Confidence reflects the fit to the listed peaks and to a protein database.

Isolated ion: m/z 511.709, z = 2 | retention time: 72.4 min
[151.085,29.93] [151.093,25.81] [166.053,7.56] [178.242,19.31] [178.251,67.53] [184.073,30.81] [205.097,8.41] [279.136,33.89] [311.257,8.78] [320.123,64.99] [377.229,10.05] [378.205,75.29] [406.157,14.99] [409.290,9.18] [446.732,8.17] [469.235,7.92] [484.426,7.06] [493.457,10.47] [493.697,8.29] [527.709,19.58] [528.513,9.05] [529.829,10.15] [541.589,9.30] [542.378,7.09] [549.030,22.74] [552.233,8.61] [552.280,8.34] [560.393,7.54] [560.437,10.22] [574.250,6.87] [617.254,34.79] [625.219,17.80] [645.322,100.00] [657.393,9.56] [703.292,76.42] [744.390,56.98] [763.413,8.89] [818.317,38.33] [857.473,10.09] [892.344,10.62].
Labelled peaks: {"205.097": "y1", "320.123": "y2", "617.254": "y5", "406.157": "b3", "574.250": "b5", "703.292": "b6", "818.317": "b7"}
Top candidate: EEFPAEDW, probability 0.95
Mods: none
Intensity explained: 26%
Cleavages seen: 4 of 7
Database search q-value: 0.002
Protein: 26S proteasome complex subunit SEM1 (SEM1, P60896)
Location: 20-27
Taxon: Homo sapiens

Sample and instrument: The sample was taken from Homo sapiens. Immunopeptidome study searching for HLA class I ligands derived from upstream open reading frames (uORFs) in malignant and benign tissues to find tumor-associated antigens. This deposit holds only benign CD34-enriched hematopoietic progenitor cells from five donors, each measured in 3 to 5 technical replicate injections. HLA class I immunoaffinity purification with pan-HLA antibody W6/32 from CD34-enriched progenitor cells; peptides separated on 25 cm PepMap nano-LC column, 90 min gradient, Orbitrap Fusion Lumos, data-dependent top-speed CID, m/z 400–650. Digestion: none; peptides measured without protease treatment. MS/MS fragmentation: CID.